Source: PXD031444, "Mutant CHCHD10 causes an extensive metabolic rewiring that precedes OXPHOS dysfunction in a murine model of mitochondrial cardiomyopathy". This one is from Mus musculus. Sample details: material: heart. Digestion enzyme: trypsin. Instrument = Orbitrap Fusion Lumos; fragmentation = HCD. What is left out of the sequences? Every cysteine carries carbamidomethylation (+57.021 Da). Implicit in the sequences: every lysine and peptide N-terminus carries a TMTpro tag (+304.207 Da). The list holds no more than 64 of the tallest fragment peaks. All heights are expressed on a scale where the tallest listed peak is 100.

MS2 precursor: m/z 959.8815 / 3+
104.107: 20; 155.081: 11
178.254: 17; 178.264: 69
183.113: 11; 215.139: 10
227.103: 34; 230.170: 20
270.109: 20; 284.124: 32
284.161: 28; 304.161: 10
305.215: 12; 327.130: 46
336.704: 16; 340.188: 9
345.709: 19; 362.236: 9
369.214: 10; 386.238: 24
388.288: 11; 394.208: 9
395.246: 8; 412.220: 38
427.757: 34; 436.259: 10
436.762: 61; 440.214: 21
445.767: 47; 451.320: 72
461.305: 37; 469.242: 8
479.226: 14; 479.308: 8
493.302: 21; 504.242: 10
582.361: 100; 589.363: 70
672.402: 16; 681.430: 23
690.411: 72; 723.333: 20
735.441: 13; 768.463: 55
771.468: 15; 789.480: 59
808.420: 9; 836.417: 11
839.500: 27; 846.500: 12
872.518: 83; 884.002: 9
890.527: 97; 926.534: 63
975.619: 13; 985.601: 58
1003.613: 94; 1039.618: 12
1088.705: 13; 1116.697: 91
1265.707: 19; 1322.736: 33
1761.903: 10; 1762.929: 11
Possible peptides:
  GVQTVTLIPGDGIGPEISASVMK | 99%
Molecular formula: C115[13C]14H219N27[15N]4O39S
Monoisotopic mass: 2876.6178 Da
Matched intensity: 68%
Cleavages seen: 17 of 22
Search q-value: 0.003
Source protein: Isocitrate dehydrogenase [NAD] subunit alpha, mitochondrial (Idh3a, Q9D6R2)
Species: Mus musculus
Precursor neutral mass: 2876.623 Da
Stretches of unproven order: P9-I13, P15-E16
Fragment matches: 155.081 [int(PG)], 215.139 [int(TL)], 227.103 [int(PE)], 270.109 [int(PGD)], 284.124 [int(GPE)], 305.215 [whole tag], 327.130 [int(PGDG)], 340.188 [int(PEI)], 362.236 [b1], 440.214 [int(PGDGI)], 451.320 [y1], 461.305 [b2], 582.361 [y2], 589.363 [b3], 672.402 [b4-H2O], 681.430 [y3], 690.411 [b4], 768.463 [y4], 771.468 [b5-H2O], 789.480 [b5], 839.500 [y5], 872.518 [b6-H2O], 890.527 [b6], 926.534 [y6], 975.619 [a7], 985.601 [b7-H2O], 1003.613 [b7], 1039.618 [y7], 1088.705 [a8], 1116.697 [b8], 1265.707 [y9], 1322.736 [y10]